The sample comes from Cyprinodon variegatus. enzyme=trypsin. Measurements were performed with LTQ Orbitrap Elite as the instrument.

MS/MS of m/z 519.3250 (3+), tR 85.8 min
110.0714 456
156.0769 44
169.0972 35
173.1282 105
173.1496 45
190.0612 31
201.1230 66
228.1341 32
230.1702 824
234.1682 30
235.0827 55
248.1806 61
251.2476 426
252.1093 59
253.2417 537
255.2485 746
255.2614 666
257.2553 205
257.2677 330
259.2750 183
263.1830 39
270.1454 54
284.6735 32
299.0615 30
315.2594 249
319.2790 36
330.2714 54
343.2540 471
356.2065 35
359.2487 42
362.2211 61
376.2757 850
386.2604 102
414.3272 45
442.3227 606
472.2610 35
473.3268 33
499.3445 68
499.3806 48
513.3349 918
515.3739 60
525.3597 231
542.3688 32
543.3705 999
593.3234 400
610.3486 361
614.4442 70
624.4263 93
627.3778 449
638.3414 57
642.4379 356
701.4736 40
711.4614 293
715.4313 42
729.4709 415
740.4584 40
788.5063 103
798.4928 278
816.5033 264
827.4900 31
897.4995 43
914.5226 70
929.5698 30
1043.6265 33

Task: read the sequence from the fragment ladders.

Precursor (3+) at m/z 519.3250: neutral mass 1554.953 Da.

From the C-terminus, the y series, with water plus one proton (19.018) as its origin:
y1 376.2757: +357.2579 = K(+229.16)
y2 513.3349: +137.0592 = H
y3 627.3778: +114.0429 = N
y4 740.4584: +113.0806 = L/I
y5 827.4900: +87.0316 = S
y6 914.5226: +87.0326 = S
Beyond the last y ion, up to the whole peptide (MH+): 641.44 = an open gap

From a start of one proton (1.007), the b ions read from the N-terminal end:
b1 343.2540: +342.2467 = L/I with the terminal +229.16
b2 442.3227: +99.0687 = V
b3 543.3705: +101.0478 = T
b4 642.4379: +99.0674 = V
b5 729.4709: +87.0330 = S
b6 816.5033: +87.0324 = S
b8 1043.6265: +227.1232 = a gap consistent with A + R, or L/I + N, or Q + V
Mass difference, last b ion to MH+ minus H2O: 494.32 = a gap consistent with H + K(+229.16)

The matched peptide is [TMT6plex]-IVTVSSLNHK[TMT6plex], calculated mass 1554.950 Da. These steps cannot tell L from I.

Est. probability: 0.99
Peak labels: imm. H at 110.0714, int VT-CO at 173.1282, int VT at 201.1230, int LN at 228.1341, intact tag at 230.1702, int NH at 252.1093, a1 at 315.2594, b1 at 343.2540, y1-NH3 at 359.2487, y4-NH3(2+) at 362.2211, y1 at 376.2757, a2 at 414.3272, b2 at 442.3227, y2 at 513.3349, a3 at 515.3739, b3-H2O at 525.3597, b3 at 543.3705, y3-NH3 at 610.3486, a4 at 614.4442, b4-H2O at 624.4263, y3 at 627.3778, b4 at 642.4379, a5 at 701.4736, b5-H2O at 711.4614, b5 at 729.4709, y4 at 740.4584, a6 at 788.5063, b6-H2O at 798.4928, b6 at 816.5033, y5 at 827.4900, y6-NH3 at 897.4995, y6 at 914.5226, b8 at 1043.6265